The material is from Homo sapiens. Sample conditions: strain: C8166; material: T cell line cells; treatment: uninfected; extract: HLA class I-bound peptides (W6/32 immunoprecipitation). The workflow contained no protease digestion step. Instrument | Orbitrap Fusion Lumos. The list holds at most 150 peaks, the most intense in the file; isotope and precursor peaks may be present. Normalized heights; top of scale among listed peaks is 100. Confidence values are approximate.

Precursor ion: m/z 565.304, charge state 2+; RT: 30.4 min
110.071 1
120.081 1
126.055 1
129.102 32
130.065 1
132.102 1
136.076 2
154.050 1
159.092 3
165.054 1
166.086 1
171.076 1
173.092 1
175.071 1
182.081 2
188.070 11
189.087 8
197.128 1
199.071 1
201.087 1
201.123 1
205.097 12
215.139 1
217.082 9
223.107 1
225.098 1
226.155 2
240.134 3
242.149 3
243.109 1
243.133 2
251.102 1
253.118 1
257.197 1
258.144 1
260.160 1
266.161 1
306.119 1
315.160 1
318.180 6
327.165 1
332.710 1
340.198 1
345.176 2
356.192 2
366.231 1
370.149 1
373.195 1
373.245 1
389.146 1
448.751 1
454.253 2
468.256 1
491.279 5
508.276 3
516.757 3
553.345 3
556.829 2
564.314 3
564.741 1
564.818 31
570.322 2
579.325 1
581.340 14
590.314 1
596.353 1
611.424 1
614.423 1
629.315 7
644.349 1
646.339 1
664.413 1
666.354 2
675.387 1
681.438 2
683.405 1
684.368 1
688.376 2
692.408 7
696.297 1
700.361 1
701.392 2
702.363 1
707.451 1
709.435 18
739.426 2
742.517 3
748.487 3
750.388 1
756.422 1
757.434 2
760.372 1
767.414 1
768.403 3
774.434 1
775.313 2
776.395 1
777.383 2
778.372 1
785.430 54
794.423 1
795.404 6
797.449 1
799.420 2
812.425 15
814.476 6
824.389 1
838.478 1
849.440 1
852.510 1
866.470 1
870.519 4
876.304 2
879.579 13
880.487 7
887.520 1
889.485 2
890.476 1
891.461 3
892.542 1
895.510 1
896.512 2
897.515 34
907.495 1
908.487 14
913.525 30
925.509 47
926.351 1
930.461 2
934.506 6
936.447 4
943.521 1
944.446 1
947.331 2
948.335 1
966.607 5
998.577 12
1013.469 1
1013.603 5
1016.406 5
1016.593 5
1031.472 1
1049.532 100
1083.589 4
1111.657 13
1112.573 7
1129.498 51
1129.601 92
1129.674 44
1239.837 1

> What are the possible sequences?
SEKPKNQLW
Posterior probability: 0.99
Competing matches: none

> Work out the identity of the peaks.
[(1129.601, "precursor"), (785.430, "y6"), (925.509, "b8"), (897.515, "a8"), (913.525, "y7"), (812.425, "b7"), (908.487, "b8-NH3"), (581.340, "int(PKNQL)"), (205.097, "y1"), (217.082, "b2"), (189.087, "a2"), (795.404, "b7-NH3"), (318.180, "y2"), (768.403, "y6-NH3"), (159.092, "immonium W"), (688.376, "y5"), (345.176, "b3"), (666.354, "b6-H2O"), (356.192, "int(NQL)"), (570.322, "b5"), (454.253, "b8-H2O^2"), (468.256, "int(PKNQ)"), (448.751, "y7-NH3^2"), (327.165, "b3-H2O"), (684.368, "b6"), (907.495, "b8-H2O"), (340.198, "int(PKN)"), (199.071, "b2-H2O")]
Likely co-fragmented peptide: YSHKKILQL (2+, m/z 565.34): y1 132.102, b2 251.102, y2 260.160, y3 373.245, y5 614.423, b5 644.349, y6 742.517, b6 757.434, b7 870.519, y7 879.579, y8 966.607, b8 998.577